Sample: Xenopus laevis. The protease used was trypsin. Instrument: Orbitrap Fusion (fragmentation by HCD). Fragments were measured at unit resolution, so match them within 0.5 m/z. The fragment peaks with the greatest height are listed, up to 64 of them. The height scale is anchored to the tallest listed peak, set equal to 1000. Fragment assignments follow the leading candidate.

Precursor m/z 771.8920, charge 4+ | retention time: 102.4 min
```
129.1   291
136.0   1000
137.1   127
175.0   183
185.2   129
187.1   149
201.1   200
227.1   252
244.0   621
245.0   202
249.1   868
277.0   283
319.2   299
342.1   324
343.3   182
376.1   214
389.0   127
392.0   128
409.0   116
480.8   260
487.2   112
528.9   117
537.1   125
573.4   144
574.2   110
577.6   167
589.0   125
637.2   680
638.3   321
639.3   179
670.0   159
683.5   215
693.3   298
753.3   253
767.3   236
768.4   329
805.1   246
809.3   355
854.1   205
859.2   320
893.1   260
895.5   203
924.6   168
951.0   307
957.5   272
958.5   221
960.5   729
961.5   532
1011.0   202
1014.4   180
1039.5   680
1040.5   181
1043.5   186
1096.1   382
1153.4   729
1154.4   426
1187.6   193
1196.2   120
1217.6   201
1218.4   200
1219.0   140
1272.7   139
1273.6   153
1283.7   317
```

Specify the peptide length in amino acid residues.
Number of residues: 25.

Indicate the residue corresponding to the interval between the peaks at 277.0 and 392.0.
The residue mass of aspartate (D) is 115.0, which matches the gap of 115.0.

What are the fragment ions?
y1+ +R 175.0
y5+ 637.2
y5++ 319.2
y8+ +PLL 960.5
y8++ 480.8
y11+ +AKL 1272.7
y15++ 893.1
y16++ +E 957.5
y17++ +Y 1039.5
y18++ +L 1096.1
y20++ +ED 1217.6
b2+ +YL 277.0
b3+ +D 392.0
a2+ 249.1
y12++ or y17+++ 693.3
y19++ or b9-H2O+ 1153.4
imm(Y) 136.0
y5+ 13C 638.3
y8+ 13C 961.5

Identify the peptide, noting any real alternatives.
1. YLDQMEDLYEDFHIAKLPLLPHEVR 0.99

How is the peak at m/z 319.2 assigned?
The ion y5++ accounts for m/z 319.2: the last 5 residues (PHEVR), charge 2+.

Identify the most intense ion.
Ion: imm(Y). m/z: 136.0. Corresponds to the immonium ion of tyrosine.

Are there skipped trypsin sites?
1, C-terminal to K16.